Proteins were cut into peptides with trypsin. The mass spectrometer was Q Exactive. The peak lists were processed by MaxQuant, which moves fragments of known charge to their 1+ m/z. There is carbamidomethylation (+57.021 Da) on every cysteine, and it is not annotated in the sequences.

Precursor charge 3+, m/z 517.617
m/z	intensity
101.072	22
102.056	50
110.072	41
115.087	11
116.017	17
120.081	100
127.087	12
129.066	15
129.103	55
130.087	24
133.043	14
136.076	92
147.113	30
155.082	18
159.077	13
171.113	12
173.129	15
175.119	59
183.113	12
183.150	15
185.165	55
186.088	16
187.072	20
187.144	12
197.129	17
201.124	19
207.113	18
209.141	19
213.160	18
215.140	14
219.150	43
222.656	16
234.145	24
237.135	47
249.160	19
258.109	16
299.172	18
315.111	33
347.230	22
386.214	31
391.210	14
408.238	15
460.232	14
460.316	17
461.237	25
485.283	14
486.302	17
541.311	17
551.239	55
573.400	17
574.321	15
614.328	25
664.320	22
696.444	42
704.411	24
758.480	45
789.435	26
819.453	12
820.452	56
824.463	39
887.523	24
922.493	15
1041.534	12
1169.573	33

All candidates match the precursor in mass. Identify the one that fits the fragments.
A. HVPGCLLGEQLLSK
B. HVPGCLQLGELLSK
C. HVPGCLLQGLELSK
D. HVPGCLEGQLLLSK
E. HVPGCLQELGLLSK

D, peptide HVPGCLEGQLLLSK.

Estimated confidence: 99%
Peak labels: y1-H2O (129.103) | b5 (551.239) | Imm-E (102.056) | b2 (237.135) | y7 (758.480) | Imm-H (110.072) | int. PGC (315.111) | y1 (147.113) | y2 (234.145) | y8 (887.523) | y1-NH3 (130.087) | b6 (664.320) | y3 (347.230) | Imm-Q (101.072) | a2 (209.141) | int. GQL (299.172) | y5 (573.400) | y4 (460.316) | b4 (391.210) | Imm-C(cam) (133.043)